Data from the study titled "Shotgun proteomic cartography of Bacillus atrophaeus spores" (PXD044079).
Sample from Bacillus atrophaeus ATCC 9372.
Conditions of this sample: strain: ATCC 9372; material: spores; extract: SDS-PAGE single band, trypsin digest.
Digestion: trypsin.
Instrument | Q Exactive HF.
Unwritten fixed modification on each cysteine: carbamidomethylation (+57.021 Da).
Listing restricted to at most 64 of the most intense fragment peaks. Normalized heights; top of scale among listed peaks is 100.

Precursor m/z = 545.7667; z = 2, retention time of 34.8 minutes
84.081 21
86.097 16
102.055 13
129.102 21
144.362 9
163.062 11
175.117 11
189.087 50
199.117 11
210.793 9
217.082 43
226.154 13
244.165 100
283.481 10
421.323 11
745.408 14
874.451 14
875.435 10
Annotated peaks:
244.17: y(2) +PK
745.41: y(7)
874.45: y(8) +E
217.08: b(2) +SE
129.10: y(1)-H2O
226.15: y(2)-H2O
189.09: a(2)
84.08: immonium K-NH3
102.06: immonium E
Rank 1: SEETVSVDPK
Conf.: good
Modified residues: none | Elemental formula: C45H75N11O20 | Error: -0.1 ppm | Protein: Uridine kinase (udk, A0ABM5LZF8) | Taxon: Bacillus atrophaeus | Precursor neutral mass: 1089.519 Da | Residues the ladder does not order: S1-E2, T4-D8, P9-K10